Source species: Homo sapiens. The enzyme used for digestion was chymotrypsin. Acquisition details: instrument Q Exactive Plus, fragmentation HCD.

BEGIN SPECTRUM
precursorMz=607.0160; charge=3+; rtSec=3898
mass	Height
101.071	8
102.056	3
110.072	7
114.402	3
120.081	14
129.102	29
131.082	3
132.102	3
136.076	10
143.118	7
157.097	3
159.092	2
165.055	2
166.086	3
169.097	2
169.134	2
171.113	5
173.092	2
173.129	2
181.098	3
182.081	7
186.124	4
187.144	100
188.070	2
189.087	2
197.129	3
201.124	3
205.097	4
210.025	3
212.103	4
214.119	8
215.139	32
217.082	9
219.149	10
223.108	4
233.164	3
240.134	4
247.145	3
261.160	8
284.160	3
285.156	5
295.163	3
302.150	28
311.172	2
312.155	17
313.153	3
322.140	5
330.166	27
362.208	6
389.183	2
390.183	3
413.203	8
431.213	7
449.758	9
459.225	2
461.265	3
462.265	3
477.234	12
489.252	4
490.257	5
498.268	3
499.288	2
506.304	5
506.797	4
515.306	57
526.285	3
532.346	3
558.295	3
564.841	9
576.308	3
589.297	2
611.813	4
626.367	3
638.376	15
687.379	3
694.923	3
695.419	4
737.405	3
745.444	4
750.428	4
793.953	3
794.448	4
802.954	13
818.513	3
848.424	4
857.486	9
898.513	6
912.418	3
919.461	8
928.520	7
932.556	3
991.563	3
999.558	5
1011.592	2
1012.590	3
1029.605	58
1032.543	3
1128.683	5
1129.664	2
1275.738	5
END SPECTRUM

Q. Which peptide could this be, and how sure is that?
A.
1) TLDTIFVPNTGKKSGKL [99%]

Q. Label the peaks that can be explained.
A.
y1: 132.102
y5: 532.346
y8: 818.513
y9: 932.556
y10: 1029.605
y10++: 515.306
y11: 1128.683
y11++: 564.841
y12: 1275.738
y12++: 638.376
y13++: 694.923
y14++: 745.444
y15++: 802.954
b2: 215.139
b3: 330.166
b4: 431.213
y10-H2O: 1011.592
y10-NH3: 1012.590
y10-H2O++: 506.304
y10-NH3++: 506.797
y15-H2O++: 793.953
y15-NH3++: 794.448
b2-H2O: 197.129
b3-H2O: 312.155
b4-H2O: 413.203
b5-H2O: 526.285
a2: 187.144
int GK: 186.124
int DT-CO: 189.087
int PN: 212.103
int DT: 217.082
int FV-CO: 219.149
int IF-CO: 233.164
int FV: 247.145
int IF: 261.160
int VPN: 311.172
int PNT: 313.153
int TIF: 362.208
int DTIF: 477.234
int PNTGK: 498.268
int PNTGKK: 626.367
imm. F: 120.081
y13++ iso1: 695.419

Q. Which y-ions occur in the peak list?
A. y1, y5, y8, y9, y10, y11, y12, y13, y14 and y15.